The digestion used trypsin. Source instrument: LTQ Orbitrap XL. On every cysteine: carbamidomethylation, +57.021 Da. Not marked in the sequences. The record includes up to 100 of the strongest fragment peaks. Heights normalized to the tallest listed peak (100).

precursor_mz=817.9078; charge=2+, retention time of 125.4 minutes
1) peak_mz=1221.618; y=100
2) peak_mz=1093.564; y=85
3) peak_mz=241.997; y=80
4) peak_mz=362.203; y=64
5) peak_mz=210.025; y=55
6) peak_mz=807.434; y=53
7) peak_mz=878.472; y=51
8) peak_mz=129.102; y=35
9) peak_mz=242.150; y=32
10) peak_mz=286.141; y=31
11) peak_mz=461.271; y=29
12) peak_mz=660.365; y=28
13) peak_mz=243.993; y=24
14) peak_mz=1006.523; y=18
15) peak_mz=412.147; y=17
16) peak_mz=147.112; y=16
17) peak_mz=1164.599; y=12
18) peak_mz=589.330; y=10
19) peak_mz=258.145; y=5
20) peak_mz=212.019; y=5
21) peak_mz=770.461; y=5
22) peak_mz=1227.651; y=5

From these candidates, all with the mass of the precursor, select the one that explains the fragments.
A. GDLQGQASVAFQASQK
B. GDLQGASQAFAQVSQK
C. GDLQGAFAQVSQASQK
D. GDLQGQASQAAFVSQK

The answer is GDLQGASQAFAQVSQK, option B.

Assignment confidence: 99%
Interpreted peaks: y1-H2O (129.102), y1 (147.112), internal LQ (242.150), a3 (258.145), b3 (286.141), y3 (362.203), y4 (461.271), y5 (589.330), y6 (660.365), y7 (807.434), y8 (878.472), y9 (1006.523), y10 (1093.564), y11 (1164.599), y12 (1221.618)